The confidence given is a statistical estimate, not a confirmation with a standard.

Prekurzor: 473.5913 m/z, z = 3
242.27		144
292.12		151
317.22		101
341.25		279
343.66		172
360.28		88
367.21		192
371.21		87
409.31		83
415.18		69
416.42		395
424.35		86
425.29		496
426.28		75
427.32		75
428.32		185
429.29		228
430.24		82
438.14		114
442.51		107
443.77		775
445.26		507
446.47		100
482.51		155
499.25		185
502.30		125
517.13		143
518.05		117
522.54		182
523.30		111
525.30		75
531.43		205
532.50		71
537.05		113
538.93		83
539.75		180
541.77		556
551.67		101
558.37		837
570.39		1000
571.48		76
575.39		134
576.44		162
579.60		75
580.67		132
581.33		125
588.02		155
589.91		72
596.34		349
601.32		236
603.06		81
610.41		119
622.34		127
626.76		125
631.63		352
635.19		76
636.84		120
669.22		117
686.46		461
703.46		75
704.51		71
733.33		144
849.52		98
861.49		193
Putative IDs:
- AQADLAYQLQVAK, almost certain, 99%
PTMs: none | Chemical formula: C63H103N17O20 | Error: -3.1 ppm | Cleavages seen: 8 of 12 | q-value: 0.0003 | Measured neutral mass: 1417.752 Da | Stretches of unproven order: A1-Q2, A3-L5, V11-A12
Annotation:
y3	317.22
y6++	343.66
b7++	367.21
y7++	425.29
y4-NH3	428.32
y4	445.26
b5	499.25
y5	558.37
b6	570.39
b6 13C	571.48
b11++ or y11-H2O++	601.32
y11++	610.41
b12++	636.84
y6	686.46
b7	733.33
y7	849.52
b8	861.49

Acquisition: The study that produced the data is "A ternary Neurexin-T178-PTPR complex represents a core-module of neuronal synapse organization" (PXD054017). Species in the dataset: Mus musculus and Rattus norvegicus. Digested with trypsin. Fragmentation technique: CID. Fragment m/z values are accurate only to about 0.5.